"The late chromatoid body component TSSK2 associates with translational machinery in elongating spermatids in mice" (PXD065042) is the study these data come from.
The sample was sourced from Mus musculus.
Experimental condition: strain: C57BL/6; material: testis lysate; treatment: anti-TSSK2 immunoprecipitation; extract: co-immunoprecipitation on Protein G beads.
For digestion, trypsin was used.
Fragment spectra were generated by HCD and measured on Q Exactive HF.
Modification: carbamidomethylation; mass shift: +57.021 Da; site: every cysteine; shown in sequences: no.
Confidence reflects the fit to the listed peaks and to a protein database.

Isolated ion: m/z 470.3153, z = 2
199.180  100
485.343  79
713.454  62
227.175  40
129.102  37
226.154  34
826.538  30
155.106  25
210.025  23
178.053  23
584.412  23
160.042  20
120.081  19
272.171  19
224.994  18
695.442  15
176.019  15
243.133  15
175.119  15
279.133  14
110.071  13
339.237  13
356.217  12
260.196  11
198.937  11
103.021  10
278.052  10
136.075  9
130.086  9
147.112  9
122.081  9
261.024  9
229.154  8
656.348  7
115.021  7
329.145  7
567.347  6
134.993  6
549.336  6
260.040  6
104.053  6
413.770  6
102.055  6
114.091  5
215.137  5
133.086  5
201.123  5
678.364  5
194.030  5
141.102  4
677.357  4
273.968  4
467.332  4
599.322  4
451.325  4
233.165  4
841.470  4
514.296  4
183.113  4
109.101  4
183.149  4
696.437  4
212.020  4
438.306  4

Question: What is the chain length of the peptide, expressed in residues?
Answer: Peptide length = 8 residues.

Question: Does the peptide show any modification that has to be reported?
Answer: No modification to report.

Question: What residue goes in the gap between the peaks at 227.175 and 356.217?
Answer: A gap of 129.042 fits glutamate (E), residue mass 129.043.

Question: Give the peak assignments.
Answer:
147.112,y1
260.196,y2
485.343,y4
584.412,y5
713.454,y6
826.538,y7
413.770,y7++
227.175,b2
356.217,b3
129.102,y1-H2O
130.086,y1-NH3
467.332,y4-H2O
695.442,y6-H2O
199.180,a2
215.137,internal LE-CO
226.154,internal PK
243.133,internal LE
339.237,internal PKL
438.306,internal VPKL
102.055,immonium E

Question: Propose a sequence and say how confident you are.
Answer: ILEVPKLK, 0.99

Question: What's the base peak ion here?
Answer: At m/z 199.180 the ion is a2, which denotes the first 2 residues (IL), charge 1+, minus CO.

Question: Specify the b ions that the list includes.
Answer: b2 and b3.